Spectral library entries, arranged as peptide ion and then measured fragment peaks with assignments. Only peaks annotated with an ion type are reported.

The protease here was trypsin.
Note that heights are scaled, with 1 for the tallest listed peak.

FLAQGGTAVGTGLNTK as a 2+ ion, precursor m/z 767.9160
120.080 <0.10> (immonium F)
129.102 <1.00> (y1-18)
233.165 <0.12> (a2)
248.160 <0.01> (y2)
261.159 <0.10> (b2)
332.197 <0.03> (b3)
633.350 <0.02> (y6)
789.448 <0.08> (y8)
860.481 <0.06> (y9)
961.524 <0.03> (y10)
1018.553 <0.05> (y11)
1057.549 <0.04> (y12-18)
1075.575 <0.18> (y12)
1185.629 <0.03> (y13-18)
1186.609 <0.04> (y13-17)
1203.626 <0.02> (y13)
1274.663 <0.05> (y14)
Conf.: firm